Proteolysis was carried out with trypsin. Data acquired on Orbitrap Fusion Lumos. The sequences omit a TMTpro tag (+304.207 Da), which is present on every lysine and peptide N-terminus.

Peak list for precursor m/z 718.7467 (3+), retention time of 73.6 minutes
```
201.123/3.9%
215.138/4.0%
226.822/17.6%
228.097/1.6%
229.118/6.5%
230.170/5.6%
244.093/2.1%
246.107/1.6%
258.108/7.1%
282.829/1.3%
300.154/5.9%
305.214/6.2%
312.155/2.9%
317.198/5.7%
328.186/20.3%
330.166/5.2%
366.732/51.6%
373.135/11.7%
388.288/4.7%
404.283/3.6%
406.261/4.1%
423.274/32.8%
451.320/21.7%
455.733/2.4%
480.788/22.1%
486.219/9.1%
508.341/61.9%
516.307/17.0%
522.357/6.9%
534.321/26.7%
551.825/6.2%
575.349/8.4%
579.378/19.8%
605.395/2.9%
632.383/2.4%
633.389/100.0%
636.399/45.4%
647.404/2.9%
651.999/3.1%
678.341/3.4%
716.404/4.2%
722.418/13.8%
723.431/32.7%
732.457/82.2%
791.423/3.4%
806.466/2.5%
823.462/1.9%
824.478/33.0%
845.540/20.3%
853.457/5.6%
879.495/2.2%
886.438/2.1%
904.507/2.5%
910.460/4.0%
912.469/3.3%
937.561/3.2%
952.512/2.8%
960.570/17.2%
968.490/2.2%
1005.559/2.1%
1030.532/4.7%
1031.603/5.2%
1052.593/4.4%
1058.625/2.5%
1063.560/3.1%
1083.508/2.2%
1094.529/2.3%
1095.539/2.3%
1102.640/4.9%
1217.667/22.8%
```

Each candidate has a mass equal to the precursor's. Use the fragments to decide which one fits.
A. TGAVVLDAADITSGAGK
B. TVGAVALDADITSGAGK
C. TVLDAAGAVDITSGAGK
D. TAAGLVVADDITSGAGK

A = TGAVVLDAADITSGAGK. Matched ions (b and y): 17 for A, 14 for B, 11 for C and 11 for D.

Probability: 99%
Peak annotations: y1 451.320 | y2 508.341 | y3 579.378 | y4 636.399 | y5 723.431 | y6 824.478 | y7 937.561 | y8 1052.593 | b1 406.261 | b3 534.321 | b4 633.389 | b5 732.457 | b6 845.540 | b7 960.570 | b8 1031.603 | b9 1102.640 | b10 1217.667 | y6-H2O 806.466 | b3-H2O 516.307 | a4 605.395 | internal LD-CO 201.123 | internal IT 215.138 | internal TSG-H2O 228.097 | internal LD 229.118 | internal TSG 246.107 | internal DAA 258.108 | internal LDA 300.154 | internal DIT-H2O 312.155 | internal VLD 328.186 | internal DIT 330.166 | internal DAAD 373.135 | cleaved tag 305.214